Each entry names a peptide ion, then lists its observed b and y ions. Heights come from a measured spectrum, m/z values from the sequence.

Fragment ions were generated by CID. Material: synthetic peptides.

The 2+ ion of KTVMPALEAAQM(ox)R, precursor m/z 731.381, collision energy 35
{1002.504, 100} <y(9)>,
{460.259, 26} <b(4)>,
{667.334, 20} <y(12)^2>,
{592.287, 18} <y(5)>,
{501.755, 16} <y(9)^2>,
{1133.544, 16} <y(10)>,
{567.276, 15} <y(10)^2>,
{721.330, 14} <y(6)>,
{834.414, 10} <y(7)>,
{361.169, 10} <y(6)^2>,
{870.475, 10} <b(8)>,
{1333.660, 9} <y(12)>,
{570.808, 9} <b(11)^2>,
{1232.613, 9} <y(11)>,
{1287.644, 7} <b(12)>,
{371.220, 7} <b(7)^2>,
{644.325, 7} <b(12)^2>,
{628.349, 7} <b(6)>,
{521.250, 6} <y(4)>,
{471.260, 6} <b(9)^2>,
{941.512, 5} <b(9)>,
{557.312, 4} <b(5)>,
{329.218, 4} <b(3)>,
{905.451, 4} <y(8)>,
{230.150, 4} <b(2)>,
{1012.550, 4} <b(10)>,
{741.433, 4} <b(7)>,
{453.229, 3} <y(8)^2>,
{322.154, 3} <y(2)>,
{450.213, 3} <y(3)>,
{1140.608, 1} <b(11)>,
{435.741, 1} <b(8)^2>

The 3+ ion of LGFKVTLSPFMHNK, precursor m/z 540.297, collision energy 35
{387.192, 100} <y(6)^2>,
{773.376, 56} <y(6)>,
{846.508, 39} <b(8)>,
{529.255, 30} <y(4)>,
{676.324, 24} <y(5)>,
{753.400, 23} <y(13)^2>,
{430.708, 23} <y(7)^2>,
{759.476, 21} <b(7)>,
{679.868, 13} <b(12)^2>,
{398.215, 13} <y(3)>,
{646.392, 12} <b(6)>,
{261.156, 10} <y(2)>,
{736.890, 9} <b(13)^2>,
{860.408, 9} <y(7)>,
{651.355, 8} <y(11)^2>,
{587.308, 7} <y(10)^2>,
{724.890, 7} <y(12)^2>,
{472.284, 6} <b(9)^2>,
{423.758, 6} <b(8)^2>,
{487.250, 5} <y(8)^2>,
{611.339, 3} <b(11)^2>,
{338.665, 3} <y(5)^2>,
{446.276, 3} <b(4)>,
{199.611, 3} <y(3)^2>,
{380.242, 3} <b(7)^2>,
{545.345, 3} <b(5)>,
{171.113, 3} <b(2)>,
{318.181, 2} <b(3)>,
{323.700, 2} <b(6)^2>,
{265.131, 2} <y(4)^2>,
{973.492, 1} <y(8)>,
{1090.630, 1} <b(10)>,
{1221.670, 1} <b(11)>,
{273.176, 1} <b(5)^2>,
{1074.540, 1} <y(9)>,
{1173.609, 1} <y(10)>,
{943.561, 1} <b(9)>,
{1301.703, 1} <y(11)>

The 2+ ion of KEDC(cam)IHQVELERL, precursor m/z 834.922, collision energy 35
{1023.558, 100} <y(8)>,
{886.499, 55} <y(7)>,
{706.354, 45} <y(11)^2>,
{758.441, 44} <y(6)>,
{769.375, 44} <b(12)^2>,
{659.372, 44} <y(5)>,
{770.875, 41} <y(12)^2>,
{783.345, 36} <b(6)>,
{530.330, 34} <y(4)>,
{1296.673, 33} <y(10)>,
{1010.472, 25} <b(8)>,
{911.404, 22} <b(7)>,
{1139.515, 22} <b(9)>,
{646.286, 18} <b(5)>,
{1136.642, 17} <y(9)>,
{648.840, 17} <y(10)^2>,
{373.172, 14} <b(3)>,
{1411.700, 13} <y(11)>,
{1381.642, 12} <b(11)>,
{417.246, 11} <y(3)>,
{288.203, 9} <y(2)>,
{512.283, 8} <y(8)^2>,
{1252.599, 8} <b(10)>,
{1540.742, 4} <y(12)>,
{570.261, 4} <b(9)^2>,
{533.202, 3} <b(4)>,
{258.145, 2} <b(2)>,
{691.324, 2} <b(11)^2>,
{568.825, 2} <y(9)^2>,
{456.206, 1} <b(7)^2>,
{626.803, 1} <b(10)^2>,
{392.176, 1} <b(6)^2>

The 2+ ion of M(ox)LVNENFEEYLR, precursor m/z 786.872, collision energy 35
{1213.548, 100} <y(9)>,
{970.463, 42} <y(7)>,
{1312.617, 38} <y(10)>,
{360.195, 35} <b(3)>,
{709.352, 25} <y(5)>,
{1099.505, 24} <y(8)>,
{856.420, 21} <y(6)>,
{580.309, 20} <y(4)>,
{451.266, 18} <y(3)>,
{261.127, 14} <b(2)>,
{603.281, 13} <b(5)>,
{1122.477, 7} <b(9)>,
{1398.625, 7} <b(11)>,
{864.392, 6} <b(7)>,
{288.203, 5} <y(2)>,
{474.238, 5} <b(4)>,
{993.435, 5} <b(8)>,
{717.324, 5} <b(6)>,
{656.812, 4} <y(10)^2>,
{1285.541, 4} <b(10)>,
{607.278, 2} <y(9)^2>,
{713.354, 1} <y(11)^2>,
{1425.701, 1} <y(11)>,
{550.256, 1} <y(8)^2>

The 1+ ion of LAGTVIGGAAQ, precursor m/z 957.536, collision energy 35
{811.467, 100} <b(10)>,
{740.430, 39} <b(9)>,
{516.278, 25} <y(6)>,
{555.350, 18} <b(6)>,
{716.394, 15} <y(8)>,
{773.415, 13} <y(9)>,
{612.372, 10} <b(7)>,
{442.266, 9} <b(5)>,
{669.393, 8} <b(8)>,
{403.194, 6} <y(5)>,
{615.346, 5} <y(7)>,
{346.172, 1} <y(4)>,
{343.198, 1} <b(4)>,
{844.452, 1} <y(10)>

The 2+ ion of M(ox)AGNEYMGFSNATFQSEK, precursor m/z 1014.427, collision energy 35
{1215.564, 100} <y(11)>,
{1346.604, 54} <y(12)>,
{739.362, 32} <y(6)>,
{1509.668, 31} <y(13)>,
{638.314, 27} <y(5)>,
{924.442, 24} <y(8)>,
{1158.543, 18} <y(10)>,
{810.399, 17} <y(7)>,
{813.291, 16} <b(7)>,
{491.246, 15} <y(4)>,
{519.187, 12} <b(5)>,
{682.250, 12} <b(6)>,
{1289.493, 11} <b(12)>,
{1638.710, 10} <y(14)>,
{363.187, 9} <y(3)>,
{1665.667, 8} <b(15)>,
{1752.699, 7} <b(16)>,
{1752.753, 7} <y(15)>,
{1390.540, 7} <b(13)>,
{1218.455, 6} <b(11)>,
{390.144, 6} <b(4)>,
{870.312, 5} <b(8)>,
{1104.412, 5} <b(10)>,
{1537.609, 4} <b(14)>,
{1881.742, 3} <b(17)>,
{755.338, 3} <y(13)^2>,
{940.910, 3} <y(17)^2>,
{673.806, 2} <y(12)^2>,
{1809.775, 1} <y(16)>,
{608.286, 1} <y(11)^2>,
{506.241, 1} <y(9)^2>